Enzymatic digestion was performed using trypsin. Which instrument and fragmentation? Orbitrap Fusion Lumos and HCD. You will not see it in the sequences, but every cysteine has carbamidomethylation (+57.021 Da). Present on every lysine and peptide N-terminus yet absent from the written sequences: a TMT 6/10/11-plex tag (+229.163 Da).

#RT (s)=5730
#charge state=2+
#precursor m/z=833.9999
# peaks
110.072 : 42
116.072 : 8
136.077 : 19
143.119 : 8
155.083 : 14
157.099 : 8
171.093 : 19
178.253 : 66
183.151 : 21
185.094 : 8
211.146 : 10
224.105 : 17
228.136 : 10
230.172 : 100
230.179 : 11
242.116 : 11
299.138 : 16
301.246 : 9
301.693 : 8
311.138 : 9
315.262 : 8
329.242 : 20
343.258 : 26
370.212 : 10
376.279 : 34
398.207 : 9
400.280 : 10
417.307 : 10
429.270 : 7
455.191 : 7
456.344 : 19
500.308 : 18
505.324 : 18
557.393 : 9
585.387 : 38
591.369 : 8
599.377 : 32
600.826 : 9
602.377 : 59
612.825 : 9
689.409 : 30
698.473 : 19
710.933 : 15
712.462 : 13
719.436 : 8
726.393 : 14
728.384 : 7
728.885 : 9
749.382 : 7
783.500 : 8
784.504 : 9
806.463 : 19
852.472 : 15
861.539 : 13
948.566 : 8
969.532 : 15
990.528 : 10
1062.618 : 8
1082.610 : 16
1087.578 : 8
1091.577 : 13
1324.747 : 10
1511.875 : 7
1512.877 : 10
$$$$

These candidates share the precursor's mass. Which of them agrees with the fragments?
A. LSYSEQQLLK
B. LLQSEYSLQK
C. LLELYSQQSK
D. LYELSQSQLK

Candidate C, LLELYSQQSK. Counting the matched b and y ions gives 3 for A, 4 for B, 13 for C and 3 for D.

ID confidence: very high
Ions assigned: [(136.077, "imm(Y)"), (230.172, "tag ion"), (315.262, "a1"), (343.258, "b1"), (376.279, "y1"), (456.344, "b2"), (557.393, "a3"), (585.387, "b3"), (591.369, "y3"), (698.473, "b4"), (719.436, "y4"), (806.463, "y5"), (861.539, "b5"), (948.566, "b6"), (969.532, "y6"), (1082.610, "y7"), (1324.747, "y9")]